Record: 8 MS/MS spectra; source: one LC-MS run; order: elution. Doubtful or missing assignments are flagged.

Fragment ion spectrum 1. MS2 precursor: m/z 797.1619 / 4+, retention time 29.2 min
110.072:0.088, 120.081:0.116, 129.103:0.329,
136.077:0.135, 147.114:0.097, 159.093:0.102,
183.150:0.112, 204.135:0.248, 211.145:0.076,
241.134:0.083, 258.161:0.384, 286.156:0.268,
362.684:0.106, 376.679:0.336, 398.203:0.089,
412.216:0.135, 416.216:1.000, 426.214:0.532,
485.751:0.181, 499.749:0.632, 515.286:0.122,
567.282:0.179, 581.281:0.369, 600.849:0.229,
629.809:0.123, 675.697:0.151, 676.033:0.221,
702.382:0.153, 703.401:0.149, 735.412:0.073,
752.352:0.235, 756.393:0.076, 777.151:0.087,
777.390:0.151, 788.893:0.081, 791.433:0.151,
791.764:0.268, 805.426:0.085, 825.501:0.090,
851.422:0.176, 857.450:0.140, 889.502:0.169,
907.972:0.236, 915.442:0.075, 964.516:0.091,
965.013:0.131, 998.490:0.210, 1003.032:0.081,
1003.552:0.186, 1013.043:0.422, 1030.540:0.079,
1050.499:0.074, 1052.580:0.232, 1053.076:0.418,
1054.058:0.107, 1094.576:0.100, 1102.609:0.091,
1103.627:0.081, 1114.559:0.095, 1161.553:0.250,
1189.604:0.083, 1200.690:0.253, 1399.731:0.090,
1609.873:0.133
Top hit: GATHFTHVFYPLTGLTAEKHDSFLVPDGK
Estimated probability: 0.90
Chemical formula: C148H217N37O42; Matched intensity: 57%; Bonds covered: 12 of 28; From protein: Glutamine synthetase type III (C3Y92_15645, A0A4P6HNE3); Location: 87-115
Peak annotations: 110.072 -> H immonium | 120.081 -> F immonium | 129.103 -> y(1)-H2O | 136.077 -> Y immonium | 147.114 -> y(1) | 183.150 -> int. PL-CO | 204.135 -> y(2) | 211.145 -> int. PL | 376.679 -> b(7)^2 | 398.203 -> y(4)-H2O | 416.216 -> y(4) | 426.214 -> b(8)^2 | 499.749 -> b(9)^2 | 515.286 -> y(5) | 581.281 -> b(10)^2 | 629.809 -> b(11)^2 | 675.697 -> y(19)^3 | 676.033 -> y(19)^3 M+1 | 752.352 -> b(7) | 851.422 -> b(8) | 857.450 -> y(16)^2 | 907.972 -> b(17)^2 | 964.516 -> y(18)^2 | 965.013 -> y(18)^2 M+1 | 998.490 -> b(9) | 1013.043 -> y(19)^2 | 1094.576 -> y(20)^2 | 1114.559 -> y(10) | 1161.553 -> b(10)
Likely also present: DFKPTLSVTAAELAK/2 at m/z 795.95, with 702.382 -> b(6) | 703.401 -> y(7) | 889.502 -> y(9) | 1200.690 -> y(12)

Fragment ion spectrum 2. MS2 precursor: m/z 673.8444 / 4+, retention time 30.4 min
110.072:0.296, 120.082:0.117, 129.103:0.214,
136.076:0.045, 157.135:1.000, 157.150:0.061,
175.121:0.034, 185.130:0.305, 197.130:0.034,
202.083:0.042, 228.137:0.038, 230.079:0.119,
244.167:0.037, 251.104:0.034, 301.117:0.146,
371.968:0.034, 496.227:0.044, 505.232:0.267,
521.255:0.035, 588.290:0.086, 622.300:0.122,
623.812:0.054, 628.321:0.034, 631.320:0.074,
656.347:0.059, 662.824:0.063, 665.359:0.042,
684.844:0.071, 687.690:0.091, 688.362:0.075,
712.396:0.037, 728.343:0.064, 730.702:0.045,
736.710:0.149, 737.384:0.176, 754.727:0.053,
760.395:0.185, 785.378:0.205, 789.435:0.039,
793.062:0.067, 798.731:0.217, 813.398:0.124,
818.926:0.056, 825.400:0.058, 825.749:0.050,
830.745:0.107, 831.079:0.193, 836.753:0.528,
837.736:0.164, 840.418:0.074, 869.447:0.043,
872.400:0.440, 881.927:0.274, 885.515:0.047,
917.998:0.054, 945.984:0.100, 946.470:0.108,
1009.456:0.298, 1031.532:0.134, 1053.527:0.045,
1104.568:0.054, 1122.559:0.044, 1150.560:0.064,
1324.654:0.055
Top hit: ALNDAFGIKHGLMTTIHSYTMSQR
Estimated probability: 0.99
Chemical formula: C117H186N34O35S2; Matched intensity: 70%; Bonds covered: 16 of 23; From protein: Glyceraldehyde-3-phosphate dehydrogenase (gap, A0A4P6HKA0); Location: 161-184
Peak annotations: 110.072 -> H immonium | 120.082 -> F immonium | 136.076 -> Y immonium | 157.135 -> a(2) | 175.121 -> y(1) | 185.130 -> b(2) | 202.083 -> int. ND-CO | 228.137 -> int. LN | 230.079 -> int. ND | 251.104 -> int. SY | 301.117 -> int. NDA | 496.227 -> y(8)-H2O^2 | 505.232 -> y(8)^2 | 521.255 -> y(4) | 588.290 -> y(15)^3 | 622.300 -> y(5) | 662.824 -> y(11)^2 | 687.690 -> y(18)^3 | 728.343 -> y(12)^2 | 736.710 -> y(19)^3 | 760.395 -> y(20)^3 | 785.378 -> b(8)-NH3 | 798.731 -> y(21)^3 | 813.398 -> y(14)^2 | 836.753 -> y(22)^3 | 872.400 -> y(7) | 881.927 -> y(15)^2 | 945.984 -> y(16)^2 | 1009.456 -> y(8) | 1104.568 -> y(19)^2 | 1122.559 -> y(9) | 1324.654 -> y(11)

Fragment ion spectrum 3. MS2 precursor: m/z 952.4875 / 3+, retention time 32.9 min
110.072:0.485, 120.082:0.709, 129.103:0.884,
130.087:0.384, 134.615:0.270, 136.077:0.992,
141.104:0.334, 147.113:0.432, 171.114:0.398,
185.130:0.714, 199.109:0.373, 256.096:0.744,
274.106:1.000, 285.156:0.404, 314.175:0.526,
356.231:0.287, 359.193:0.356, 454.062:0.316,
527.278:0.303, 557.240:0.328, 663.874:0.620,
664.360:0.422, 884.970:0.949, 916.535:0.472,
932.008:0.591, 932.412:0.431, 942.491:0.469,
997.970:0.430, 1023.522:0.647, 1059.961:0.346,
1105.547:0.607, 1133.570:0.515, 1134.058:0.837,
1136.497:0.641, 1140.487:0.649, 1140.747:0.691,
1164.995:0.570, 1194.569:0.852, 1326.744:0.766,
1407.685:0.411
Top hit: ALEYLGYYNPMVDPAEIKVDGDKVR
Estimated probability: 0.90
Chemical formula: C129H199N31O40S; Matched intensity: 28%; Bonds covered: 7 of 24; From protein: Small ribosomal subunit protein bS16 (rpsP, A0A4P6HKZ3); Location: 33-57
Peak annotations: 136.077 -> Y immonium | 185.130 -> b(2) | 314.175 -> b(3) | 663.874 -> y(12)^2 | 884.970 -> y(16)^2 | 916.535 -> y(8) | 1023.522 -> y(18)^2 | 1133.570 -> y(20)^2 | 1326.744 -> y(12)

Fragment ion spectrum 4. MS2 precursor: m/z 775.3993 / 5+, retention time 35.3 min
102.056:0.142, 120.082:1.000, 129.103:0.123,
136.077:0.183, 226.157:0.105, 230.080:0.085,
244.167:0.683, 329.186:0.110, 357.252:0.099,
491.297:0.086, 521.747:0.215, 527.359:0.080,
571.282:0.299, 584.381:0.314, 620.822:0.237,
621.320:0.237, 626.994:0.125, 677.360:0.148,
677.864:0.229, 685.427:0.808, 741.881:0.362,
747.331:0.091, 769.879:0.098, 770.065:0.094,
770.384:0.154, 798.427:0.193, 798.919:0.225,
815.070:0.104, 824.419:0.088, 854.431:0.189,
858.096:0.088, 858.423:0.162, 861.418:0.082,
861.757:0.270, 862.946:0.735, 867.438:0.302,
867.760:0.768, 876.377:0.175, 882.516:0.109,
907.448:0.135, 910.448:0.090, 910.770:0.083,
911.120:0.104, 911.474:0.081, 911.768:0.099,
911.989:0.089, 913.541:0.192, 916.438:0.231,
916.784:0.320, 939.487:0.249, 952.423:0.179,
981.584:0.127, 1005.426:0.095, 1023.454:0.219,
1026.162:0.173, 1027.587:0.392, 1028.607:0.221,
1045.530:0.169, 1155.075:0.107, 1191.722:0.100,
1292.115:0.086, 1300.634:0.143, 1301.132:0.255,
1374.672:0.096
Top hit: QTGGRGQYGHVVLEIEPKEDGGYEFVNDITGGIIPK
Estimated probability: 0.99
Chemical formula: C172H266N46O56; Matched intensity: 58%; Bonds covered: 17 of 35; From protein: Elongation factor G (fusA, A0A4P6HNU5); Location: 500-535
Peak annotations: 102.056 -> E immonium | 120.082 -> F immonium | 129.103 -> y(1)-H2O | 136.077 -> Y immonium | 226.157 -> y(2)-H2O | 230.080 -> int. ND | 244.167 -> y(2) | 329.186 -> int. ITGG | 357.252 -> y(3) | 521.747 -> b(10)^2 | 527.359 -> y(5) | 571.282 -> b(11)^2 | 584.381 -> y(6) | 620.822 -> b(12)^2 | 621.320 -> b(12)^2 M+1 | 677.360 -> b(13)^2 | 677.864 -> b(13)^2 M+1 | 685.427 -> y(7) | 741.881 -> b(14)^2 | 798.427 -> b(15)^2 | 854.431 -> b(16)-NH3^2 | 862.946 -> b(16)^2 | 911.474 -> b(17)^2 | 913.541 -> y(9) | 916.438 -> b(25)^3 | 1027.587 -> y(10) | 1292.115 -> b(24)-NH3^2 | 1300.634 -> b(24)^2 | 1301.132 -> b(24)^2 M+1

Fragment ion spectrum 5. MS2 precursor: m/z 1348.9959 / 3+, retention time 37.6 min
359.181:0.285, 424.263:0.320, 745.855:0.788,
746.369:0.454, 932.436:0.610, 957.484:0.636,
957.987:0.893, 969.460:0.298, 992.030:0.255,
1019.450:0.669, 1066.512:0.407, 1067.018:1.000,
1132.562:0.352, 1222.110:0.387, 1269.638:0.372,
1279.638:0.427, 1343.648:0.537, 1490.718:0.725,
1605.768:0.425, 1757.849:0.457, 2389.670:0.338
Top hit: EIYQPWHTFKDNVGISTDPIVNPNFISPHNFMMR
Estimated probability: 0.60
Alternative assignments: something unlisted, 0.40
Peak annotations: 745.855 -> y(12)^2 | 932.436 -> y(7) | 957.484 -> y(16)^2 | 957.987 -> y(16)^2 M+1 | 1019.450 -> y(8) | 1066.512 -> b(18)^2 | 1067.018 -> b(18)^2 M+1 | 1132.562 -> y(9) | 1269.638 -> b(22)-NH3^2 | 1490.718 -> y(12) | 1605.768 -> b(28)^2

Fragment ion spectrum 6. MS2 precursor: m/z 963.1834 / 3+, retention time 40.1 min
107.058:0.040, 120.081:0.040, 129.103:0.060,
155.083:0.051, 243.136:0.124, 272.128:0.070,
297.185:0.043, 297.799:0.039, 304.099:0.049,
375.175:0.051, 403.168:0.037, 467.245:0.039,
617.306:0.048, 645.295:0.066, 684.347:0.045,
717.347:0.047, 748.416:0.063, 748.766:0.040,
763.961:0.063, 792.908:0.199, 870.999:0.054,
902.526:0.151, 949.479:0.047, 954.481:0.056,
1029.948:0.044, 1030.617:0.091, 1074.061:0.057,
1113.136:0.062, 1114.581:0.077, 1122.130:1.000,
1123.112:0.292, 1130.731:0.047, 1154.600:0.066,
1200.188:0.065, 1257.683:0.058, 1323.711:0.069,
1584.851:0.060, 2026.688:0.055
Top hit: IEMDGVPYEIVDFLHVKPGKGGAFIR
Estimated probability: 0.90
Chemical formula: C134H207N33O36S; Matched intensity: 57%; Bonds covered: 8 of 25; From protein: Elongation factor P (efp, A0A4V0YQX5); Location: 13-38
Peak annotations: 120.081 -> F immonium | 155.083 -> int. PG | 243.136 -> b(2) | 304.099 -> int. MDG | 403.168 -> int. MDGV | 645.295 -> b(6) | 717.347 -> int. PYEIVD | 763.961 -> y(14)^2 | 870.999 -> y(16)^2 | 902.526 -> y(9) | 1030.617 -> y(10) | 1113.136 -> y(20)-H2O^2 | 1122.130 -> y(20)^2 | 1154.600 -> b(21)-NH3^2 | 1200.188 -> y(22)^2 | 1257.683 -> y(23)^2

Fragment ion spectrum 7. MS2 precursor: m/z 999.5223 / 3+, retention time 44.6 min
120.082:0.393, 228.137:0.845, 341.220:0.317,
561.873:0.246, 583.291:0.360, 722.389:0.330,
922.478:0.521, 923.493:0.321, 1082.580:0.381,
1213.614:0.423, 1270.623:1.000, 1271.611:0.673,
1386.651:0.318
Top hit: VQITAQEKGDLIM[+15.9949]IGIGGFSPLEGFMTK
Estimated probability: 0.90
Chemical formula: C134H218N32O41S2; Matched intensity: 68%; Bonds covered: 7 of 27; From protein: sulfate adenylyltransferase (sat, A0A4P6HMC6); Location: 36-63
Peak annotations: 120.082 -> F immonium | 228.137 -> b(2) | 341.220 -> b(3) | 583.291 -> y(5) | 722.389 -> b(13)^2 | 922.478 -> y(8) | 1213.614 -> y(11) | 1270.623 -> y(12)

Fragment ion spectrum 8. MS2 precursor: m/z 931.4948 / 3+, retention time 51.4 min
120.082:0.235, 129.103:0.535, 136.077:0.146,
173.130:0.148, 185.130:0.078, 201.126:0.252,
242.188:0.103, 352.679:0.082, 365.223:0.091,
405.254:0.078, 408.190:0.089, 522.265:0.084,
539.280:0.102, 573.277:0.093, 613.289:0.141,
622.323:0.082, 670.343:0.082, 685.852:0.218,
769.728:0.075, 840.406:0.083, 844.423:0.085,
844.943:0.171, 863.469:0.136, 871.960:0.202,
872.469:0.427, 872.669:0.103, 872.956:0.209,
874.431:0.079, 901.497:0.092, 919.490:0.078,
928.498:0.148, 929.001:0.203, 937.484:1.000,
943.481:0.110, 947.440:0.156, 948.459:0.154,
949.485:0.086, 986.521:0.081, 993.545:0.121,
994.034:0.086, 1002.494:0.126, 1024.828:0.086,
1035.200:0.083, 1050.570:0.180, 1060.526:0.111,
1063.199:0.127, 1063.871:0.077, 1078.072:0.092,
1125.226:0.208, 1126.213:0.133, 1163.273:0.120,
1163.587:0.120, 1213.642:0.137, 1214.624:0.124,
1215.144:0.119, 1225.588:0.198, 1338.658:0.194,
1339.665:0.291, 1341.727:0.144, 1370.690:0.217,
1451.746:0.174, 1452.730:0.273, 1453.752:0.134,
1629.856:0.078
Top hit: SIFDFMREQAIIKYIPFAAADFAK
Estimated probability: 0.90
Chemical formula: C133H198N30O34S; Matched intensity: 47%; Bonds covered: 9 of 23; From protein: Periplasmic chaperone PpiD (C3Y92_03140, A0A4P6HMG5); Location: 178-201
Peak annotations: 120.082 -> F immonium | 129.103 -> y(1)-H2O | 136.077 -> Y immonium | 173.130 -> a(2) | 201.126 -> b(2) | 365.223 -> y(3) | 405.254 -> int. IKY | 613.289 -> b(10)^2 | 622.323 -> y(6) | 871.960 -> b(14)^2 | 919.490 -> b(15)-H2O^2 | 928.498 -> b(15)^2 | 929.001 -> b(15)^2 M+1 | 937.484 -> y(9) | 1050.570 -> y(10) | 1213.642 -> y(11) | 1214.624 -> b(21)^2 | 1225.588 -> b(10) | 1338.658 -> b(11) | 1339.665 -> b(11) M+1 | 1341.727 -> y(12) | 1451.746 -> b(12)

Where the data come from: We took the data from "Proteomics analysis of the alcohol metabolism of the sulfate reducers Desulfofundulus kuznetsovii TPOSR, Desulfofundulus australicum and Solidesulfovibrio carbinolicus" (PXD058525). Label-free proteomics of sulfate-reducing bacteria grown on different alcohols as electron donors, with lactate as a non-alcohol control, to identify the alcohol dehydrogenases and aldehyde oxidoreductases used. Desulfofundulus kuznetsovii TPOSR was grown on methanol, ethanol, propanediols, butanol, pentanol and heptanol, with and without cobalt and vitamin B12. Desulfofundulus australicum and Solidesulfovibrio carbinolicus were grown on methanol, ethanol and lactate, in biological triplicates. Sample conditions: material: cells; genotype: wild type; treatment: electron donor: ethanol; dose: 20 mM; medium: sulfate basal medium with cobalt and vitamin B12; time: mid-exponential phase. The peptides come from proteins digested with trypsin. Precursors were fragmented using HCD; instrument: Orbitrap Exploris 480.